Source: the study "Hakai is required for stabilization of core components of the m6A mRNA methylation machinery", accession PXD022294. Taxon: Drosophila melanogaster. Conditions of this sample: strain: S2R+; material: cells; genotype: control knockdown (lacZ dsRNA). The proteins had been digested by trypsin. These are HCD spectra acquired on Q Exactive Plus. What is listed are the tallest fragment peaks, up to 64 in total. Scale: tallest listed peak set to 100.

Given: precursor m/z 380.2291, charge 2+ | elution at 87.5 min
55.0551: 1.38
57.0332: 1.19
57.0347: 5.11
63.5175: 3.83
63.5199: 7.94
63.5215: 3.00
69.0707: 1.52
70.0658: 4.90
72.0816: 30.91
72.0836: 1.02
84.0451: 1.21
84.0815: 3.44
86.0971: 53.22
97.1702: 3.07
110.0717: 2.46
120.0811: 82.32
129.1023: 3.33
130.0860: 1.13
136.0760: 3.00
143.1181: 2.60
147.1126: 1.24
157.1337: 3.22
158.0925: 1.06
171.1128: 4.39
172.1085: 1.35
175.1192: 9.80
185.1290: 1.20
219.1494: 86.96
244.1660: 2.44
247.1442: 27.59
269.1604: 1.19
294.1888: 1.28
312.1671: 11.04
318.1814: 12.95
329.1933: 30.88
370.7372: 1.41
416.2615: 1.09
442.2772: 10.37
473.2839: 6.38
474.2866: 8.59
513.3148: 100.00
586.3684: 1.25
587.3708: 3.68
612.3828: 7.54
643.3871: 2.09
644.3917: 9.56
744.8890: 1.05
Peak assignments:
mz,ion
70.0658,immonium P
72.0816,immonium V
86.0971,immonium L/I
120.0811,immonium F
143.1181,internal VA-CO
157.1337,internal AI-CO
158.0925,y1-NH3
171.1128,internal VA
175.1192,y1
185.1290,internal AI
219.1494,a2
247.1442,b2
312.1671,y3-NH3
318.1814,b3
329.1933,y3
442.2772,y4
513.3148,y5
612.3828,y6
Peptide candidates:
* FVAIPGR (0.99)
Modified residues: none | Elemental formula: C36H58N10O8 | Calculated monoisotopic mass: 758.4439 Da | Explained intensity: 85% | Source protein: leucine--tRNA ligase (LeuRS-m, Q9VZ82) | Protein's organism: Drosophila melanogaster | Precursor neutral mass: 758.444 Da | Order not fixed by the main ion series: P5-G6